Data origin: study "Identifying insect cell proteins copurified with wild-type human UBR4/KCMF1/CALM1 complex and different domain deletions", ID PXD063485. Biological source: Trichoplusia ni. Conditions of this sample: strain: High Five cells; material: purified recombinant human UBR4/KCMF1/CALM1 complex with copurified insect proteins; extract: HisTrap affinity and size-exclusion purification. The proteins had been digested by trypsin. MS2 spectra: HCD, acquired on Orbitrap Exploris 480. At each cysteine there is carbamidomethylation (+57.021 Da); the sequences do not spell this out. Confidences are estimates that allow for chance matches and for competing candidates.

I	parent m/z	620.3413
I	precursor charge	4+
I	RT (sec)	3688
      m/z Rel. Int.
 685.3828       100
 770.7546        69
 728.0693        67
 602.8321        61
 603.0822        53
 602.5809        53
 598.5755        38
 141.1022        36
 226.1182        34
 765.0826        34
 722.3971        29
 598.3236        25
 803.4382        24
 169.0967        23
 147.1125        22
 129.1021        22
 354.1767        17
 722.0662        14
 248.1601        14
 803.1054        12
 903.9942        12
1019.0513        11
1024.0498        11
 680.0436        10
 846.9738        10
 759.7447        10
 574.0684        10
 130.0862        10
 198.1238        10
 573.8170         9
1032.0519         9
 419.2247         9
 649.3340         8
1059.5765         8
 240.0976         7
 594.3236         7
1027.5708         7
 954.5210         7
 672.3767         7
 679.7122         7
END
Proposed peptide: APQQPVMRQVITRQPVMVGNTK, 90%
Modifications: none
Precursor mass error: +0.1 ppm
Bonds covered: 9 of 21
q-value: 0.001
From protein: AT-rich interactive domain-containing protein 2 isoform X1 (LOC113499900, A0A7E5W7T4)
Protein positions: 1334-1355
Neutral mass: 2477.336 Da
Order not fixed by the main ion series: P5-V10, I11-V16, M17-V18, G19-N20
Ions assigned: y1-H2O at 129.1021 | y1-NH3 at 130.0862 | a2 at 141.1022 | y1 at 147.1125 | b2 at 169.0967 | int. PQ-CO at 198.1238 | int. PQ at 226.1182 | y2 at 248.1601 | int. PQQ at 354.1767 | y4 at 419.2247 | y21^4+ at 602.5809 | y21^4+ isotope at 602.8321 | y21^4+ 2nd isotope at 603.0822 | y6 at 649.3340 | y12^2+ at 672.3767 | y18^3+ at 685.3828 | y19^3+ at 728.0693 | y20^3+ at 770.7546 | y21^3+ at 803.1054 | y21^3+ isotope at 803.4382 | y18-NH3^2+ at 1019.0513 | y18^2+ at 1027.5708